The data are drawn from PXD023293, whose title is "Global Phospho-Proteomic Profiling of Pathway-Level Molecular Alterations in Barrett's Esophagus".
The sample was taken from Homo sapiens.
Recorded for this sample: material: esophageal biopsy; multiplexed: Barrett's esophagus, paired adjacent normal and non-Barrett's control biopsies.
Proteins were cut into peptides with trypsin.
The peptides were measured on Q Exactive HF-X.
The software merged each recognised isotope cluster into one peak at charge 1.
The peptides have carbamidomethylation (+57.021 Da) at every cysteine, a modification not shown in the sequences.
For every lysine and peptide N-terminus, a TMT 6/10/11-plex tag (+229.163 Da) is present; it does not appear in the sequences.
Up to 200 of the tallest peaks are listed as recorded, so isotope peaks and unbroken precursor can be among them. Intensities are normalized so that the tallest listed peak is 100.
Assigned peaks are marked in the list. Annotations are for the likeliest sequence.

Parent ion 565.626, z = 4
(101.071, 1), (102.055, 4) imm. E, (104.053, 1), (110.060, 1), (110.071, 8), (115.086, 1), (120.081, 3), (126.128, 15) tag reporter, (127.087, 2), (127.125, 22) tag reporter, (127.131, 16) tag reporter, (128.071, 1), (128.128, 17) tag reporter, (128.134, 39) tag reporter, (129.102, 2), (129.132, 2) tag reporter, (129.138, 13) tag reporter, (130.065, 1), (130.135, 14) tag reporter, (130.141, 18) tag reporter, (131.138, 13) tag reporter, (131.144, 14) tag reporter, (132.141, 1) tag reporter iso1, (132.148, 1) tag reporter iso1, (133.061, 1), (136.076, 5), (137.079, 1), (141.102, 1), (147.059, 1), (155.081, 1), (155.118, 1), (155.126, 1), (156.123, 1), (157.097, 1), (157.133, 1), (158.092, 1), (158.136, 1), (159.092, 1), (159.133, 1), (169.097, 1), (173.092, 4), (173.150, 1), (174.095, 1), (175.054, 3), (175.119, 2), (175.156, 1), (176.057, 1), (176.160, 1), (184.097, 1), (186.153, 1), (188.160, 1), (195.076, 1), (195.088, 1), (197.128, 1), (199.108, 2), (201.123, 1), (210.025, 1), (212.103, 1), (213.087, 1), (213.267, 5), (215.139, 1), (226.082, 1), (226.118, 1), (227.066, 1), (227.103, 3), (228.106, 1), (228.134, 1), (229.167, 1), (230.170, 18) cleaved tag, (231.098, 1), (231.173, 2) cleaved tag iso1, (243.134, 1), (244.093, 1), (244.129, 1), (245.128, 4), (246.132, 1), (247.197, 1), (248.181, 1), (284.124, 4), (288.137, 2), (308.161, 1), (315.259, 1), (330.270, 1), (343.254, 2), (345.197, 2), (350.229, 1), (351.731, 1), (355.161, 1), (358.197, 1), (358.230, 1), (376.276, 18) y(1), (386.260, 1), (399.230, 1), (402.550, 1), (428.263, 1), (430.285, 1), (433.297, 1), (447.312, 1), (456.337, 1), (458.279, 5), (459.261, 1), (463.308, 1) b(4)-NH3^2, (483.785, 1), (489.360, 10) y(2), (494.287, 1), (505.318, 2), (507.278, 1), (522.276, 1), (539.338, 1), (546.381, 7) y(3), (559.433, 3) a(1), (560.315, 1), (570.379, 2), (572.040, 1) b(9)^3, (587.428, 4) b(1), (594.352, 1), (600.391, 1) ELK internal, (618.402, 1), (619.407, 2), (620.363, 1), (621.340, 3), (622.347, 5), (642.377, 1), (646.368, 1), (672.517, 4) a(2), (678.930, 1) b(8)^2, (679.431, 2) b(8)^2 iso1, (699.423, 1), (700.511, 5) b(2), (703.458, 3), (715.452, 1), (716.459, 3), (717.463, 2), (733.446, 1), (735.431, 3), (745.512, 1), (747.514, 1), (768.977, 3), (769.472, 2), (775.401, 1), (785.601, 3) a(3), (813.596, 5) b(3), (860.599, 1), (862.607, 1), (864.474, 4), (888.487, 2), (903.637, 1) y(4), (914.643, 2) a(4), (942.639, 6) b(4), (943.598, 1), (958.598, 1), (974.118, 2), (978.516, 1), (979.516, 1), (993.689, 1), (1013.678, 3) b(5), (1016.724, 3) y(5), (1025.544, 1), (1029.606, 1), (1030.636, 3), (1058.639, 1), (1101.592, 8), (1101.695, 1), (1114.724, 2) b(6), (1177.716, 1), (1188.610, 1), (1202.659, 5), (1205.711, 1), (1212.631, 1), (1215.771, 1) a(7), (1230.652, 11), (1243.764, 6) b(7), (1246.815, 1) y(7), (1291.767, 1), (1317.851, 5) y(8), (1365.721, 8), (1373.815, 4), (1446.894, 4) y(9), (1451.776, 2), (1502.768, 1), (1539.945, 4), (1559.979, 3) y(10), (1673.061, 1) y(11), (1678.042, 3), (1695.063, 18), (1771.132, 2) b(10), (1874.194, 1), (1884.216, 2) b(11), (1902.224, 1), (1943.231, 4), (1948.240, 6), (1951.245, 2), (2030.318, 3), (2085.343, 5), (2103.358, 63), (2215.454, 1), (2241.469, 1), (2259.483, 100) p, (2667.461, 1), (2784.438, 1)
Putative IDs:
- KLLEATELKGIK (confidence 99%)
Modified residues: only the fixed ones; Theoretical neutral mass: 2258.4749 Da; Bonds covered: 11 of 11; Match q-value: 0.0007; Observed mass: 2258.475 Da; Order taken from the database: none